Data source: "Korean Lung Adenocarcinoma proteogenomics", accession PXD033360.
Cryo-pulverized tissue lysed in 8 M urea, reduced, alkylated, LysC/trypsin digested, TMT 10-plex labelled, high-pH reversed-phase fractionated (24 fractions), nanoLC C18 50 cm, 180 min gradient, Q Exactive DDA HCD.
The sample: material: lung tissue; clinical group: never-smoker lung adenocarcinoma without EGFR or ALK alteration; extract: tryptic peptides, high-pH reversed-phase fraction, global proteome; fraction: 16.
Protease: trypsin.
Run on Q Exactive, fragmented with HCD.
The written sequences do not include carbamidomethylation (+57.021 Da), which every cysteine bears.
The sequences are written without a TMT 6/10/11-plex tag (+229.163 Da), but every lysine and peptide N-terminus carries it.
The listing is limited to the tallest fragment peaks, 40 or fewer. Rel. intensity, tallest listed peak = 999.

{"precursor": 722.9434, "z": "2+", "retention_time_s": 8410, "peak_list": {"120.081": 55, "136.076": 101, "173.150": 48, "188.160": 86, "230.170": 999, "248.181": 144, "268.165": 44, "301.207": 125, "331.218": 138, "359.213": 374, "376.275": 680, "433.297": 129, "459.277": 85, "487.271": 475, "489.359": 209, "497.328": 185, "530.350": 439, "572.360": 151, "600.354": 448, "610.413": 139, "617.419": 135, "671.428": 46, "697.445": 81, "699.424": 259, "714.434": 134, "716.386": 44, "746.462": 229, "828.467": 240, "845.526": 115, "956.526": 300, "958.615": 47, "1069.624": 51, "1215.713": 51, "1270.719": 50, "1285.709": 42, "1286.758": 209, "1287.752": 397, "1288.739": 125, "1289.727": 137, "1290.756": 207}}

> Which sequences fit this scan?
EQLVEQLK
Certainty: very strong, 99%

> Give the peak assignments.
230.170 whole tag, 376.275 y1+, 487.271 b2+, 600.354 b3+, 359.213 b1+, 956.526 b6+, 699.424 b4+, 828.467 b5+, 746.462 y4+, 489.359 y2+, 572.360 a3+, 331.218 a1+, 617.419 y3+, 714.434 prec-NH3++, 845.526 y5+, 459.277 a2+, 958.615 y6+, 671.428 a4+

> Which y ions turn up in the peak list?
y1, y2, y3, y4, y5 and y6.

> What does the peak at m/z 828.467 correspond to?
Peak m/z 828.467 -> b5+: the first 5 residues (EQLVE), charge 1+.

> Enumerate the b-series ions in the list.
b1, b2, b3, b4, b5 and b6.

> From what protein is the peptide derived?
RUN domain-containing protein 1 (RUNDC1, Q96C34), residues 264 to 271.